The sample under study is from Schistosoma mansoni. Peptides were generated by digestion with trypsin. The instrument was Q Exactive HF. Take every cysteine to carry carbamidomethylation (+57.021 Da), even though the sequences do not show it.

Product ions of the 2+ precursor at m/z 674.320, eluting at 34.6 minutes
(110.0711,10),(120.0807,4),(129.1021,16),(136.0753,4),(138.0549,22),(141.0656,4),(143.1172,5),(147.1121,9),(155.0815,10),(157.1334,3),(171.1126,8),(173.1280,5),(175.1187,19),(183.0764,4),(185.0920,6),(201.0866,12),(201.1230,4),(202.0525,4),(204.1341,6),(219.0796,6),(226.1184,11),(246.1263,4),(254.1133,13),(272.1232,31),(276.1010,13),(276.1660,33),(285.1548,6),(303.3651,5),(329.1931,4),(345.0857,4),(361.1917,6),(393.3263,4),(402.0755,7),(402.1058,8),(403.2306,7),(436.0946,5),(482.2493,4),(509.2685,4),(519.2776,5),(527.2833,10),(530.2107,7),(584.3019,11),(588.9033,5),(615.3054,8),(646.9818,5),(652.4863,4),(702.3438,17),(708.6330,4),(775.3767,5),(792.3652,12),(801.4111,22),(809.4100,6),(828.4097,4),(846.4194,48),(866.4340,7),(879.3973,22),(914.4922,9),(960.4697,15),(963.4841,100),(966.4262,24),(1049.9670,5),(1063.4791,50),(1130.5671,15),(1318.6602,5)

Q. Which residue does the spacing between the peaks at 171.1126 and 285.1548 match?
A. A gap of 114.0422 fits asparagine (N), residue mass 114.0429.

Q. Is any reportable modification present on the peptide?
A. No.

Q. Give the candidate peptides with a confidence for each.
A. {"LGNPSSSQWDTR": "99%"}

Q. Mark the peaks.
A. 175.1187 = y1, 276.1660 = y2, 792.3652 = y6, 879.3973 = y7, 966.4262 = y8, 1063.4791 = y9, 171.1126 = b2, 285.1548 = b3, 143.1172 = a2
Likely interfering peptide: EAAIPGPQGPPGEK, 2+, precursor 674.35. Ions: 147.1121 = y1, 201.0866 = b2, 272.1232 = b3, 527.2833 = y5, 584.3019 = y6, 809.4100 = y8, 866.4340 = y9, 963.4841 = y10